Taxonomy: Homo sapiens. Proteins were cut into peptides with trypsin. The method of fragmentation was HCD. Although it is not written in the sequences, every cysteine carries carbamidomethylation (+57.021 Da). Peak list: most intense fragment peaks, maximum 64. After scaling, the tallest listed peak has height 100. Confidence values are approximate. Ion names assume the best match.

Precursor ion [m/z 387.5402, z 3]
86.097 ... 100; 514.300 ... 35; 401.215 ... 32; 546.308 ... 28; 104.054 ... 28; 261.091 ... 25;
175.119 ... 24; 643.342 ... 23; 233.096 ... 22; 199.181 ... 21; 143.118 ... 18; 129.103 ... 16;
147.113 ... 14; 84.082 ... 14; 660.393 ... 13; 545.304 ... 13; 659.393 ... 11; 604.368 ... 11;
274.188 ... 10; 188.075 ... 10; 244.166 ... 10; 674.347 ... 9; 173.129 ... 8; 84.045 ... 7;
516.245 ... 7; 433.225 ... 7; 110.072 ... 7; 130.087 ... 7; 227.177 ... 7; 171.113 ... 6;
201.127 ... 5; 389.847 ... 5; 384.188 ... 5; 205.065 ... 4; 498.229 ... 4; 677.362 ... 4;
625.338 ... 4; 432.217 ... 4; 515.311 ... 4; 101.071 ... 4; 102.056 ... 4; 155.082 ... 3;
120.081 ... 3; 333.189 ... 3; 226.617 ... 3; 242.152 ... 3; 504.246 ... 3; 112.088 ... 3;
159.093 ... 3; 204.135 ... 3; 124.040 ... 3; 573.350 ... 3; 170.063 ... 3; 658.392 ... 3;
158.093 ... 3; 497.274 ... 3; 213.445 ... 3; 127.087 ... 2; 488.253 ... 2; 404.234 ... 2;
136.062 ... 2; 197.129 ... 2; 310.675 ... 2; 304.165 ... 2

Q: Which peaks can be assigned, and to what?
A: 84.045 [imm. E-H2O], 84.082 [imm. K-NH3], 86.097 [imm. L/I], 101.071 [imm. Q], 102.056 [a1], 112.088 [imm. R-NH3], 129.103 [y1-H2O], 130.087 [y1-NH3], 147.113 [y1], 159.093 [imm. W], 333.189 [y2], 404.234 [y3], 498.229 [b4-H2O], 516.245 [b4]

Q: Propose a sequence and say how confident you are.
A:
  ERETLQAWK, 95%

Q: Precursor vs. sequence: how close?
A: Using the theoretical m/z of 387.5401, one obtains an error of +0.2 ppm.